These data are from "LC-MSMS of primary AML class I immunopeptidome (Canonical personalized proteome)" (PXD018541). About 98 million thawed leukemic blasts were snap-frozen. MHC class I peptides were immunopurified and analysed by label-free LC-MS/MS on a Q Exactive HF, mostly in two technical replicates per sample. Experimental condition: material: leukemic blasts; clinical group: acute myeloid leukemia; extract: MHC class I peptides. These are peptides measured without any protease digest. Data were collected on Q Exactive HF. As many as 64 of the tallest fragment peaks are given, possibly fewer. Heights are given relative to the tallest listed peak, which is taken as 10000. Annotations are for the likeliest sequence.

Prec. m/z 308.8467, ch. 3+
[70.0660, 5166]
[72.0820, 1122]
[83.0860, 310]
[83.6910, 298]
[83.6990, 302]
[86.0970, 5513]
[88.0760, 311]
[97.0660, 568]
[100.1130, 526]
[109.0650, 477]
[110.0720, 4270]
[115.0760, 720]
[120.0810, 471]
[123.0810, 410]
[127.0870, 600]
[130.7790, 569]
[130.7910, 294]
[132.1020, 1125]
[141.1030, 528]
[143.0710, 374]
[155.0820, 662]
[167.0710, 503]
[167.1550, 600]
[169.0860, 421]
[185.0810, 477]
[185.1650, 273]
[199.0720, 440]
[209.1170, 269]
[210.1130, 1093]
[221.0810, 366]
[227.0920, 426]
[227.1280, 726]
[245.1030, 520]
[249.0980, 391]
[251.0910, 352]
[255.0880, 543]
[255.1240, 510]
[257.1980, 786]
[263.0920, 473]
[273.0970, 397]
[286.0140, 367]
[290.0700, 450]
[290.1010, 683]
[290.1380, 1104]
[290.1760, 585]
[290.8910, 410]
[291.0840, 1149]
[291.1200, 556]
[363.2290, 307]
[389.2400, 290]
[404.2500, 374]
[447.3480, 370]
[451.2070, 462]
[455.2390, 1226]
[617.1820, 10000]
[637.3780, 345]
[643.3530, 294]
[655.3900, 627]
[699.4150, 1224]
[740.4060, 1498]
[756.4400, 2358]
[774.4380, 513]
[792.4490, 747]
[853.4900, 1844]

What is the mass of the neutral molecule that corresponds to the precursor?
Evaluating 3 × (m/z − 1.00728) gives 923.518 Da.

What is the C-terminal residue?
The residue is leucine or isoleucine (L/I).

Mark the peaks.
imm. L/I 86.0970
imm. P 70.0660
y7 756.4400
y8 853.4900
y6 699.4150
y1 132.1020
a2 141.1030
y3 389.2400

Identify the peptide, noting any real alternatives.
1. APGPGRKEL	98%

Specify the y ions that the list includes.
y1, y3, y6, y7 and y8.

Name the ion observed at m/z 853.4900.
You are looking at y8 at m/z 853.4900, which corresponds to the last 8 residues (PGPGRKEL), charge 1+.